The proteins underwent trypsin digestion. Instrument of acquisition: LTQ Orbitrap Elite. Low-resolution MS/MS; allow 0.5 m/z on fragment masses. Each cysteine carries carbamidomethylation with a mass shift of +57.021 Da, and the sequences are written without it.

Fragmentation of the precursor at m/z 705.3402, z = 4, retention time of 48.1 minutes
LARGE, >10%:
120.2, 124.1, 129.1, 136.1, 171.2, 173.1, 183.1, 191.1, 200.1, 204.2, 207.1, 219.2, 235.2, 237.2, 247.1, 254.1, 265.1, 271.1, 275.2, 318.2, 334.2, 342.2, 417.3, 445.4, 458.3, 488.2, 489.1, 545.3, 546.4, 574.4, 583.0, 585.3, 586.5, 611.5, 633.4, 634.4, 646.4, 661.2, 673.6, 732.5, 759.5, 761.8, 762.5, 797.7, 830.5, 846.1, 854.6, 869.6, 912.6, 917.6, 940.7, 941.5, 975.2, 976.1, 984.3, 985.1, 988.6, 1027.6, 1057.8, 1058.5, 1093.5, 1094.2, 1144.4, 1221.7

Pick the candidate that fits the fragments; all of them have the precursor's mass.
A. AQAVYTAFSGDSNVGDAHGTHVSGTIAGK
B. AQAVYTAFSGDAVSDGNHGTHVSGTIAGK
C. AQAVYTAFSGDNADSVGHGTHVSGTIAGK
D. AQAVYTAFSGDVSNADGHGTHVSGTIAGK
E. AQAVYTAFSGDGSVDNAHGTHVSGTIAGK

Choice C (AQAVYTAFSGDNADSVGHGTHVSGTIAGK). Matched b and y ions stand at 19 for A, 19 for B, 24 for C, 22 for D and 19 for E.

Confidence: 99%
Explained peaks: b2 200.1, b3 271.1, Imm-Y 136.1, y21^2+ 984.3, b2-NH3 183.1, Imm-F 120.2, y16^2+ 761.8, y20^2+ 940.7, y14^2+ 661.2, y3 275.2, y2 204.2, y13^2+ 611.5, y12^2+ 583.0, y17^2+ 797.7, y7 633.4, y11 1027.6, y18^2+ 854.6, b3-NH3 254.1, a4 342.2, y22^2+ 1057.8, y8 732.5, y1-H2O 129.1, y13 1221.7, y9 869.6